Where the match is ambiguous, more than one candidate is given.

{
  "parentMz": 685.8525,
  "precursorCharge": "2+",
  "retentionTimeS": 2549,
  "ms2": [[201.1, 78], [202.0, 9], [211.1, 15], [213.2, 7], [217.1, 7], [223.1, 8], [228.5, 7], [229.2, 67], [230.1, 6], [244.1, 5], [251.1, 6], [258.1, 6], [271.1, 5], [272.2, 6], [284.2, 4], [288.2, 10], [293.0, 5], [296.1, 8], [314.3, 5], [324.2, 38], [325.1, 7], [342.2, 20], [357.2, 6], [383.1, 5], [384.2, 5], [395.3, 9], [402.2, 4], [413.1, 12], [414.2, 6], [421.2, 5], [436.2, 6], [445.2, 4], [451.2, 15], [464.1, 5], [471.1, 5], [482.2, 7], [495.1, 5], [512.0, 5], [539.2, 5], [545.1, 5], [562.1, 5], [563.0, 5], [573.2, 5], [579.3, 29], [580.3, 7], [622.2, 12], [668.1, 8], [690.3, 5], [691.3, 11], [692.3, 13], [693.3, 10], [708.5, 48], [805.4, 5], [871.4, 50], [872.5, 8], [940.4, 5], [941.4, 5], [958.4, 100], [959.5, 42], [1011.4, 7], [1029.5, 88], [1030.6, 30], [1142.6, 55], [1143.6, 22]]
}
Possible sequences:
- EVLASYEQYLR, probability 99%
Formula: C62H95N15O20 | Theoretical neutral mass: 1369.6878 Da | Share of listed intensity explained: 79% | Backbone bonds with an ion: 8 of 10 | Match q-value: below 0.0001 | From protein: Uncharacterized protein YpoC (ypoC, P39789) | Position in protein: 6-16 | Organism: Bacillus subtilis | Precursor neutral mass: 1369.690 Da | Residues the ladder does not order: E1-V2, L10-R11
Labelled peaks: 288.2: y2+, 451.2: y3+, 579.3: y4+, 708.5: y5+, 871.4: y6+, 436.2: y6++, 958.4: y7+, 1029.5: y8+, 1142.6: y9+, 229.2: b2+, 342.2: b3+, 413.1: b4+, 271.1: y2-NH3+, 690.3: y5-H2O+, 691.3: y5-NH3+, 940.4: y7-H2O+, 941.4: y7-NH3+, 1011.4: y8-H2O+, 211.1: b2-H2O+, 324.2: b3-H2O+, 395.3: b4-H2O+, 482.2: b5-H2O+, 201.1: a2+, 314.3: a3+, 580.3: y4+ isotope, 872.5: y6+ isotope, 959.5: y7+ isotope, 1030.6: y8+ isotope, 1143.6: y9+ isotope

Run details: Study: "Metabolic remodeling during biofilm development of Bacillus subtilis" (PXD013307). The sample was sourced from Bacillus subtilis subsp. subtilis NCIB 3610 = ATCC 6051 = DSM 10. The sample: strain: NCIB 3610; material: pellicle biofilm cells; time: 32 h. Peptides were produced with trypsin as the protease. These are HCD spectra. Fragment masses are of low resolution, good to about 0.5 m/z.